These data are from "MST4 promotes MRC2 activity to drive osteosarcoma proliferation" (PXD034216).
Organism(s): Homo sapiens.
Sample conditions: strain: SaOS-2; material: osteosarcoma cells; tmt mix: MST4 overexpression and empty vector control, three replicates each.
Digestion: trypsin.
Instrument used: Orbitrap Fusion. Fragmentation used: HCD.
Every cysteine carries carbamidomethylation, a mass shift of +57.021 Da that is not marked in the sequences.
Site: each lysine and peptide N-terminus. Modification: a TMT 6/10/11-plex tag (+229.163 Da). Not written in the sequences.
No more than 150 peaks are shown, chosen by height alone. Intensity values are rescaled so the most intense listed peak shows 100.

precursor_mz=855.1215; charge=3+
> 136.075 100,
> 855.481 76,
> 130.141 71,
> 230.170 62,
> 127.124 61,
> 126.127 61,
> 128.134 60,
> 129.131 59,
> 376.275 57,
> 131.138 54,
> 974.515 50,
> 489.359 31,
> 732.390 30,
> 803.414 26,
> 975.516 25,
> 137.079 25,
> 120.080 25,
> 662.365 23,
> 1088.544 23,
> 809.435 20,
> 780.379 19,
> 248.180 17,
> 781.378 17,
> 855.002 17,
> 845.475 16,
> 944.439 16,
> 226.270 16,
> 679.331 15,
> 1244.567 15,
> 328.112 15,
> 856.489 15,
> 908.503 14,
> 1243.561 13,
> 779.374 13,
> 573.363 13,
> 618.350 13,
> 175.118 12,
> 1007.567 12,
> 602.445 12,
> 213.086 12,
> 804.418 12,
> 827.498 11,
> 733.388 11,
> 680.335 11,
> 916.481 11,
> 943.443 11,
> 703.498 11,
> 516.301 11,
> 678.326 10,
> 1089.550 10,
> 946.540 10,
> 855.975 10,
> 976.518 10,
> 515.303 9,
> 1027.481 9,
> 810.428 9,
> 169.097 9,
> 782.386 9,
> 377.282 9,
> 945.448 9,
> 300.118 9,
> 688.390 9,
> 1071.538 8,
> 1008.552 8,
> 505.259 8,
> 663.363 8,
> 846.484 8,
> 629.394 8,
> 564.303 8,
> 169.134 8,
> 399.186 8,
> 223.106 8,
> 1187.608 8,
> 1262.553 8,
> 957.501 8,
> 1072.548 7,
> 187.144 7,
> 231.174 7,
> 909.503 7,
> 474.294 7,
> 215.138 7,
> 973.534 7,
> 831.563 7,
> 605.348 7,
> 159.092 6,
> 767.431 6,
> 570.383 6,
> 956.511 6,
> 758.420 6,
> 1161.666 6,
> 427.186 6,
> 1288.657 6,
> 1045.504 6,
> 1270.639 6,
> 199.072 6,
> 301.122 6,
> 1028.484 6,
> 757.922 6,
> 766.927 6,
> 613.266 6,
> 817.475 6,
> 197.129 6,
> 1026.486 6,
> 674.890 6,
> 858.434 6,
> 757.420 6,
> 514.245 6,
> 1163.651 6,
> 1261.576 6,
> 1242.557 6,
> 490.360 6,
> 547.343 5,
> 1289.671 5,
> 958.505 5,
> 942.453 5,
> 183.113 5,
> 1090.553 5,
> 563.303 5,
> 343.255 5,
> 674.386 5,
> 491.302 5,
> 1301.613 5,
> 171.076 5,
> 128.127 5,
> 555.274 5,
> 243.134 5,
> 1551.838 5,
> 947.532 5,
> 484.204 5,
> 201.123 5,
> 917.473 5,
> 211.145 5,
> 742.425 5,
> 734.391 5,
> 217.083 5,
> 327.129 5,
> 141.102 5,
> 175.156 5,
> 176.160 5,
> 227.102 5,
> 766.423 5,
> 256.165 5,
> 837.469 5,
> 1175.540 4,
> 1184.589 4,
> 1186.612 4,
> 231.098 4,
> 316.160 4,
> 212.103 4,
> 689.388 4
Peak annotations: 120.080 imm F, 126.127 tag reporter, 127.124 tag reporter, 128.127 tag reporter, 128.134 tag reporter, 129.131 tag reporter, 130.141 tag reporter, 131.138 tag reporter, 230.170 tag ion, 231.174 tag ion iso1, 256.165 int(VGV), 328.112 int(PDN[Deamidated]), 376.275 y1, 484.204 int(PDN[Deamidated]VG), 491.302 y2, 505.259 b3, 605.348 y3, 618.350 b4, 662.365 y4, 663.363 y4 iso1, 732.390 b5, 733.388 b5 iso1, 734.391 b5 iso2, 809.435 y5, 817.475 a6, 845.475 b6, 846.484 b6 iso1, 908.503 y6, 909.503 y6 iso1, 916.481 y15(2+), 956.511 b7-H2O, 957.501 b7-NH3, 958.505 b7-NH3 iso1, 974.515 b7, 975.516 b7 iso1, 976.518 b7 iso2, 1007.567 y7, 1163.651 y9, 1301.613 b10
Proposed peptide: GMSLNLEPDN[Deamidated]VGVVVFGNDK [highly likely]
Share of listed intensity explained: 44%; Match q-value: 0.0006; Protein match: ATP synthase F(1) complex subunit alpha, mitochondrial (ATP5F1A, P25705); Location: 104-123; Stretches of unproven order: G1-S3, P8-N10, G12-V13